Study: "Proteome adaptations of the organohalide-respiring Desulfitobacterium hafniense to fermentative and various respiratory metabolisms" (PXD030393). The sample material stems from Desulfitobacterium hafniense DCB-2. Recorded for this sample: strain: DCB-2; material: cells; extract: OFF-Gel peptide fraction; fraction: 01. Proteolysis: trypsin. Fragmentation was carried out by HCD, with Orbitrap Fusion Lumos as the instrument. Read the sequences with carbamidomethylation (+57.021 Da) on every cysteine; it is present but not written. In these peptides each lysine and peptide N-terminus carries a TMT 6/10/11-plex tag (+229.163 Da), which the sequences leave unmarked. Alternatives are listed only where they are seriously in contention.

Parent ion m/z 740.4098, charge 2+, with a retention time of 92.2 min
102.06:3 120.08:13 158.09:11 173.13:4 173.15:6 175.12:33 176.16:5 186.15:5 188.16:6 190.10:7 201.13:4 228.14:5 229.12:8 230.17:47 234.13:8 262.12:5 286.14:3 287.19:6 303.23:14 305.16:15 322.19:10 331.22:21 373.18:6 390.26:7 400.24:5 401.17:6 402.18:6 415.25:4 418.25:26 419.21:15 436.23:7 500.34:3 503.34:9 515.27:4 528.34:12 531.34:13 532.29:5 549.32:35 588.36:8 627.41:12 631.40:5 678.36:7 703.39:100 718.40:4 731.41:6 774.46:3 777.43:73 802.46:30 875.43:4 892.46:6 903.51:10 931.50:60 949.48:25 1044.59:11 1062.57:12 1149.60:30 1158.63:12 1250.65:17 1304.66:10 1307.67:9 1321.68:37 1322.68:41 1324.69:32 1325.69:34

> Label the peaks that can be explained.
y1 +R 175.12 | y2 +F 322.19 | y3 +N 436.23 | y4 +L 549.32 | y5 +E 678.36 | y6 +V 777.43 | y7 +D 892.46 | y8 +G 949.48 | y9 +I 1062.57 | y10 +S 1149.60 | b1 +T 331.22 | b2 +S 418.25 | b3 +I 531.34 | b4 +G 588.36 | b5 +D 703.39 | b6 +V 802.46 | b7 +E 931.50 | b8 +L 1044.59 | b9 +N 1158.63 | y1-NH3 158.09 | y2-NH3 305.16 | y3-NH3 419.21 | y4-NH3 532.29 | y7-NH3 875.43 | b2-H2O 400.24 | a1 303.23 | a2 390.26 | a3 503.34 | a6 774.46 | a7 903.51 | precursor-H2O++ 731.41 | internal SI-CO 173.13 | internal SI 201.13 | internal LN 228.14 | internal VE 229.12 | internal NF-CO 234.13 | internal NF 262.12 | internal IGD 286.14 | internal SIGD 373.18 | internal GDVE 401.17 | imm(E) 102.06 | imm(F) 120.08 | cleaved tag 230.17

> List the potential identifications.
* TSIGDVELNFR: 99%

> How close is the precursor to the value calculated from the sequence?
The error is +8.0 ppm relative to the theoretical m/z of 740.4039.

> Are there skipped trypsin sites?
No site was missed.

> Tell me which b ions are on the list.
b1, b2, b3, b4, b5, b6, b7, b8 and b9.